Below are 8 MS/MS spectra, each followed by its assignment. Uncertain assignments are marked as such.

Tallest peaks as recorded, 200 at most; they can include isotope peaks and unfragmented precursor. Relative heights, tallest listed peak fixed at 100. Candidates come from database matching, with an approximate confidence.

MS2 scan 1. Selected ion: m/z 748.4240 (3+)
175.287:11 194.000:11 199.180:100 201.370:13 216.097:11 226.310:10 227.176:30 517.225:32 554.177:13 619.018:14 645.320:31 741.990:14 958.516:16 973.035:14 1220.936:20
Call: LILTETLEKMLSILKPESQG [0.60]
What each peak is: a2 at 199.180, y5 at 517.225, y6 at 645.320, b2 at 227.176, y9 at 958.516, internal-SQ at 216.097

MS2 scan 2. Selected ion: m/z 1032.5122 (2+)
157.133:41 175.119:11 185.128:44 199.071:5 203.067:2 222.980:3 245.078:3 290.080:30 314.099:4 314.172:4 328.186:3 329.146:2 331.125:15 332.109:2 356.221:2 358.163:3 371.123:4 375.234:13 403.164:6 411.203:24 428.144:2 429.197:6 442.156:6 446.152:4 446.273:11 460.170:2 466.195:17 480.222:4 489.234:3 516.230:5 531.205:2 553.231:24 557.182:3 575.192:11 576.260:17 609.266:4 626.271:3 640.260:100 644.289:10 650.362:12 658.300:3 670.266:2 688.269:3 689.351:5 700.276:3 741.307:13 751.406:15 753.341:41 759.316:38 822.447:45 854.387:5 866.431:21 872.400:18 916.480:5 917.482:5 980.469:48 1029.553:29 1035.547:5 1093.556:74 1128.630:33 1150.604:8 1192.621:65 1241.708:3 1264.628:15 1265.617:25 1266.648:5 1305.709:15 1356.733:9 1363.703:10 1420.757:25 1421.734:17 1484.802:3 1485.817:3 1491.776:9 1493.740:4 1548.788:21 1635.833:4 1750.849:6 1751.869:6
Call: ALEDSGADIVLNLISSGM(ox)DK [0.99]
Backbone bonds with an ion: 15 of 19
Residues whose order the peaks leave open: A1-L2, G17-K20
What each peak is: y6 at 640.260, y10 at 1093.556, y11 at 1192.621, y9 at 980.469, b2 at 185.128, a2 at 157.133, y7 at 753.341, b8 at 759.316, y11-CH4SO at 1128.630, y10-CH4SO at 1029.553, y13 at 1420.757, y5 at 553.231, y8 at 866.431, y15 at 1548.788, b9 at 872.400, y4 at 466.195, y6-CH4SO at 576.260, internal-DSGA at 331.125, y12 at 1305.709, b8-H2O at 741.307, b7 at 644.289, y13-CH4SO at 1356.733, y14 at 1491.776, b4 at 429.197, y17 at 1750.849, y7-CH4SO at 689.351, b9-H2O at 854.387, b5 at 516.230, b3 at 314.172, internal-EDS-H2O at 314.099, y16 at 1635.833, y15-CH4SO at 1484.802, y5-CH4SO at 489.234, y15-CH4SO 13C at 1485.817, y12-CH4SO at 1241.708, internal-LED at 358.163, internal-ED at 245.078, b7-H2O at 626.271, internal-DIV at 328.186, internal-EDS at 332.109, internal-DS at 203.067

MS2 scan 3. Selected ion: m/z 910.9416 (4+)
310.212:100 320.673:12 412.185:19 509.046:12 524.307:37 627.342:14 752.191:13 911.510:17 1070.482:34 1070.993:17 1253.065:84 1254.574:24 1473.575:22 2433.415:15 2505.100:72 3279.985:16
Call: GIPVLVDGAQSVPHMPVDVQKMDC(cam)EFMAFSAHK [0.60]
What each peak is: internal-IPV at 310.212, y21 2+ at 1253.065, y21 at 2505.100, internal-PVLVD at 524.307, y18 2+ at 1070.482, y12 at 1473.575, y18 2+ 13C at 1070.993

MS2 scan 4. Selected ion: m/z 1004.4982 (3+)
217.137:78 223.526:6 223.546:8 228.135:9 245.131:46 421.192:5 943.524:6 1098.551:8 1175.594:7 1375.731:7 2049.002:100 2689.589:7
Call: MILNAC(cam)IFPFAQDDSIQKYGYTFLR [0.60]
What each peak is: y17 at 2049.002, a2 at 217.137, b2 at 245.131, internal-LN at 228.135, y18 2+ at 1098.551, y11 at 1375.731, internal-C(cam)IF at 421.192

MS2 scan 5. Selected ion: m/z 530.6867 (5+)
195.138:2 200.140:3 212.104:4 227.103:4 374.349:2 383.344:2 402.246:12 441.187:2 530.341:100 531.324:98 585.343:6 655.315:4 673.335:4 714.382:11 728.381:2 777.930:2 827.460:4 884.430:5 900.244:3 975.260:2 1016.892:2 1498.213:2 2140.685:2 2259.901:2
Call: GYHTITPNIVVKNGEQAIEFYKK [0.60]
What each peak is: y5 at 714.382, y4 at 585.343, b8 at 884.430, b6 at 673.335, y6 at 827.460, internal-PN at 212.104, b6-H2O at 655.315, b4-H2O at 441.187

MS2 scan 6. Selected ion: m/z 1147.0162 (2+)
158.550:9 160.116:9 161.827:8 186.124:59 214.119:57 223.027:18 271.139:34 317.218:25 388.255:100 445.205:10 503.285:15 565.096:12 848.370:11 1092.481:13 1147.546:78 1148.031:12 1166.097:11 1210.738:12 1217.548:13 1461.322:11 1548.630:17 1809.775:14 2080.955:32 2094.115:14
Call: NVGLTNFDTDHMQDMADAGIK [0.90]
Backbone bonds with an ion: 5 of 20
Residues whose order the peaks leave open: N1-V2, L4-A16, G19-K21
What each peak is: y4 at 388.255, a2 at 186.124, b2 at 214.119, b3 at 271.139, y3 at 317.218, y5 at 503.285

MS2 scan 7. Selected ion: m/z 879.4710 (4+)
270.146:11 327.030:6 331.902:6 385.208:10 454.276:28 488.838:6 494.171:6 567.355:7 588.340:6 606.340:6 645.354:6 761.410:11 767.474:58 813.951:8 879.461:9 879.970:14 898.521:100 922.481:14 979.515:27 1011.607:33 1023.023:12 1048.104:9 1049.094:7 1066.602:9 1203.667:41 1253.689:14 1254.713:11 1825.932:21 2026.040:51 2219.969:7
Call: GRVVNLVAAEGHPPEVMSLSFANQLMSILHVAK [0.90]
Backbone bonds with an ion: 9 of 32
Residues whose order the peaks leave open: G1-G11, P13-S18, L19-A22, N23-Q24, S27-I28, H30-K33
What each peak is: y8 at 898.521, y7 at 767.474, b20-H2O at 2026.040, b12 at 1203.667, y9 at 1011.607, y4 at 454.276, b18-H2O at 1825.932, b18 2+ at 922.481, y11 at 1253.689, b11 at 1066.602, y5 at 567.355

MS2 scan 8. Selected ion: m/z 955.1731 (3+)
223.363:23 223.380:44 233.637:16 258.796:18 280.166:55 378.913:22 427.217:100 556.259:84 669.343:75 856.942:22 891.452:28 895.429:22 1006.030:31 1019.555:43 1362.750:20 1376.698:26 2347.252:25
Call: ALPSLEEILSVTAYEDIKATC(cam)LDAIK [0.60]
What each peak is: y9 at 1019.555, y18 2+ at 1006.030, y8 at 891.452, y12 at 1376.698

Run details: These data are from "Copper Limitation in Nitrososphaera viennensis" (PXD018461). The specimen is from Nitrososphaera viennensis EN76. The study examines how the soil ammonia-oxidizing archaeon Nitrososphaera viennensis responds to copper limitation induced by the chelator TETA. Transcriptomics compared copper-limited and copper-replete cultures. Proteomics covered only two copper-limited cultures harvested on day 13, with no control proteomes. Protease: trypsin. For these measurements the instrument was Q Exactive Plus. Where isotope peaks gave a fragment's charge, it was converted to its singly charged m/z.